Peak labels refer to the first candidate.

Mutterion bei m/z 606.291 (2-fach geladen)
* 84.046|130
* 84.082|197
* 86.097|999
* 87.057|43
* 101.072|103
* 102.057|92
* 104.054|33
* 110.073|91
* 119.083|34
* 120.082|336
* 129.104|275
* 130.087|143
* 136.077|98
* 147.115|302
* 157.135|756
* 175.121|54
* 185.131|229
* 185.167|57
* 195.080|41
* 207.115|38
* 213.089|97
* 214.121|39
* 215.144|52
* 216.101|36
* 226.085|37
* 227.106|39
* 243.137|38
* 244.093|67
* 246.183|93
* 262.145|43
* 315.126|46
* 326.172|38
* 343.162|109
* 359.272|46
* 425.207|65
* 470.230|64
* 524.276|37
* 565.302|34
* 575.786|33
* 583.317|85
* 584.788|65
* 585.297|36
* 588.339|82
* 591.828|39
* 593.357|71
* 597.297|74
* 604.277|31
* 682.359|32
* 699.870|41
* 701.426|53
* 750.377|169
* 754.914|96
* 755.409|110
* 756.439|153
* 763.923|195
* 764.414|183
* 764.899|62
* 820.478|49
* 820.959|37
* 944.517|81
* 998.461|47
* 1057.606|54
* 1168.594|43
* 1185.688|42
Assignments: [(147.12, "y1+"), (262.15, "y2+"), (425.21, "y3+"), (524.28, "y4+"), (750.38, "y6+"), (244.09, "b2+"), (315.13, "b3+"), (129.10, "y1-H2O+"), (130.09, "y1-NH3+"), (226.09, "b2-H2O+"), (101.07, "a1+"), (216.10, "a2+"), (326.17, "internal PEV"), (84.05, "Imm-E-H2O"), (84.08, "Imm-K-NH3"), (102.06, "Imm-E"), (120.08, "Imm-F"), (136.08, "Imm-Y")]
Peptide: QDAFPEVYDK
Confidence in the match: 0.99
Molecular formula: C55H78N12O19
Bond coverage: 7 of 9
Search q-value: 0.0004
Source protein: Delta(24)-sterol reductase (DHCR24, Q15392)
Termini: one end was not made by the enzyme
Order not fixed by the main ion series: Q1-D2, P5-E6

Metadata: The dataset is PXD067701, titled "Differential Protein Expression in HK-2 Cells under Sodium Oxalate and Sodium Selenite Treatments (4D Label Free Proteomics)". Species of origin: Homo sapiens. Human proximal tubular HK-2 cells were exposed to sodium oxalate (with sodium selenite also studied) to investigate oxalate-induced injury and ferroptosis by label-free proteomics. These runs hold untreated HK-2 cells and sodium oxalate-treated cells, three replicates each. Experimental condition: strain: HK-2; material: cells. Digestion was done with trypsin. The measurements used Q Exactive as the mass spectrometer and HCD for fragmentation.